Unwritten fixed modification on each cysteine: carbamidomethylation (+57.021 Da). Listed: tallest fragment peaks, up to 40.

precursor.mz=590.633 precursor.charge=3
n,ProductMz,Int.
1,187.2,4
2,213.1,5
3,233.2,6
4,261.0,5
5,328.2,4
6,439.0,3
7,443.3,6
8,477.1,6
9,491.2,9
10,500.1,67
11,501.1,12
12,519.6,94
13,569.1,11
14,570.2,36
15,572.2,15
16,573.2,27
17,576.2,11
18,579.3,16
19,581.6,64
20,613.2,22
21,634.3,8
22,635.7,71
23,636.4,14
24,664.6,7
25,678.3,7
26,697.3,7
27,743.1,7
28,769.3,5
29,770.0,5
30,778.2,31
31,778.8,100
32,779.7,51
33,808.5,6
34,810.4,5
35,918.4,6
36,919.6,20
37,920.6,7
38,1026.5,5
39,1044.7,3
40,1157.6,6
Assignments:
778.8,y15++
519.6,y15+++
635.7,b12++
500.1,y5
570.2,b11-H2O++
613.2,y6
579.3,b11++
501.1,y5 iso1
743.1,y14++
697.3,b7-H2O
664.6,b13++
678.3,y13++
443.3,y4
1157.6,b11
1026.5,b10-H2O
187.2,a2
328.2,y3
1044.7,b10
Likeliest peptide: DVAEAK(+4)PELSLLGDGDH 0.99
Modified residues: a SILAC label on K6
Formula: C75H116[2H]4N20O29
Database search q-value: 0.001
Source protein: Isoamyl acetate-hydrolyzing esterase 1 homolog (IAH1, Q2TAA2)
Protein's organism: Homo sapiens
Measured neutral mass: 1768.877 Da

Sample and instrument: Sample: Homo sapiens. Sample details: strain: Flp-In T-REx 293; material: cells; time: 3 h induction. Digestion protease: trypsin. Instrument used: LTQ Orbitrap Elite. Fragment m/z values are accurate only to about 0.5.